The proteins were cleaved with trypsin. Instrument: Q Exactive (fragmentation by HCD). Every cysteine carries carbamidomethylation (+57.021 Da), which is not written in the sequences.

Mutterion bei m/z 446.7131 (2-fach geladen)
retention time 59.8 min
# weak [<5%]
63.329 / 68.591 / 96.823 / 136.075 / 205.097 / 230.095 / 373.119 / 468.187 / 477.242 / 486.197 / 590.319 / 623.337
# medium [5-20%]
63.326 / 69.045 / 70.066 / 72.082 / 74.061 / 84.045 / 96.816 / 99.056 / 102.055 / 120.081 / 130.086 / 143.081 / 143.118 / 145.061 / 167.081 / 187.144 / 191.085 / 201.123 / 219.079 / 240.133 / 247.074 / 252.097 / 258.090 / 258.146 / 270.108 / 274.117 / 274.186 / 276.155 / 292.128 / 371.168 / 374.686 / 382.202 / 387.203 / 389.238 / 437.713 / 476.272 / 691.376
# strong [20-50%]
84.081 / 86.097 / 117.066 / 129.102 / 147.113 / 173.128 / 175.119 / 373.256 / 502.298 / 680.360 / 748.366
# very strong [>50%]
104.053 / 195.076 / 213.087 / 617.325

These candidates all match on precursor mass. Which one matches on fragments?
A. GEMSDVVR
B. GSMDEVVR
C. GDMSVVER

Candidate B: GSMDEVVR.

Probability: 0.99
Fragment matches:
immonium V 72.082
immonium E-18 84.045
immonium E 102.055
immonium M 104.053
a2 117.066
b2 145.061
y1 175.119
b3-18 258.090
y2 274.186
b4-18 373.119
y3 373.256
y6^2 374.686
y4 502.298
y5 617.325
y6 748.366